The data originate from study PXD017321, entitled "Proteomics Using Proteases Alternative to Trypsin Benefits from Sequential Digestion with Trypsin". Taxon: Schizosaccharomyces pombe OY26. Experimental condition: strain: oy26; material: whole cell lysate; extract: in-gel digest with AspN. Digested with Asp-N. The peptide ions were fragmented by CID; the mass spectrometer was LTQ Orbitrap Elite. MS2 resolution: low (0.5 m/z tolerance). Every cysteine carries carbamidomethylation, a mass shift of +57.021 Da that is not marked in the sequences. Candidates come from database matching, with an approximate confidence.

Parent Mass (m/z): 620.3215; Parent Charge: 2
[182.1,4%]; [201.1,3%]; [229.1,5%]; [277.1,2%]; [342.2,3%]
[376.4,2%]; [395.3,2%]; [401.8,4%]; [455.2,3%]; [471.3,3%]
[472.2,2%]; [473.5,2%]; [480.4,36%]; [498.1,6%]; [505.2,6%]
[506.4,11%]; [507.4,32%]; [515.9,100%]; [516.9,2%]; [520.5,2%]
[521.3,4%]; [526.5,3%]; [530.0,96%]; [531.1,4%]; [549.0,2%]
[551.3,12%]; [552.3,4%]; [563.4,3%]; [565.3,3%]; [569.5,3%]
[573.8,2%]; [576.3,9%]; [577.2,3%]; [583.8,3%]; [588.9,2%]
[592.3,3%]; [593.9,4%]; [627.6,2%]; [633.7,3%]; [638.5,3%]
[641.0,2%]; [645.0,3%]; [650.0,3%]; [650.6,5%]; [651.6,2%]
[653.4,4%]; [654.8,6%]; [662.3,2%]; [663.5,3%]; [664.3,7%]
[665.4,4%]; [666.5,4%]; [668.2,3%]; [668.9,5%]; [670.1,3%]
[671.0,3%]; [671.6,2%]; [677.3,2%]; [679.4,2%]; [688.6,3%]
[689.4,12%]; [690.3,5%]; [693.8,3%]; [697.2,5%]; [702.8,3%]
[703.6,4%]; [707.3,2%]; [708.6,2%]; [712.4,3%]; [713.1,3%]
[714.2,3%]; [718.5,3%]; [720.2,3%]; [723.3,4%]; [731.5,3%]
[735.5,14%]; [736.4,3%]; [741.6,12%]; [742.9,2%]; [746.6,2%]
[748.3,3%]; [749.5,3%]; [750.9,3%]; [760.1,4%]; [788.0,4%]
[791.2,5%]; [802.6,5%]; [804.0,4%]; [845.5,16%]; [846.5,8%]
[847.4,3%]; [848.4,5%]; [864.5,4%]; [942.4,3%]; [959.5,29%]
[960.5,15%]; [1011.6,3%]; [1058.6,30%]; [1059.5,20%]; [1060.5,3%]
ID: DIFEALRNVY (0.99)
PTMs: none | Formula: C57H86N14O17 | Mass error: -0.9 ppm | Intensity explained: 49% | Protein: Amidophosphoribosyltransferase (ade4, P41390) | Taxon: Schizosaccharomyces pombe | Measured neutral mass: 1238.628 Da
Ions assigned: y1 +Y at 182.1; y3 +NV at 395.3; y4 +R at 551.3; y5 +L at 664.3; y6 +A at 735.5; y7 +E at 864.5; y8 +F at 1011.6; y8++ at 506.4; b2 +DI at 229.1; b4 +FE at 505.2; b5 +A at 576.3; b6 +L at 689.4; b7 +R at 845.5; b8 +N at 959.5; b8++ at 480.4; b9 +V at 1058.6; b9++ at 530.0; y6-NH3 at 718.5; a2 at 201.1; y4 M+1 at 552.3; b5 M+1 at 577.2; y5 M+1 at 665.4; b6 M+1 at 690.3; y6 M+1 at 736.4; b8 M+1 at 960.5; b9 M+1 at 1059.5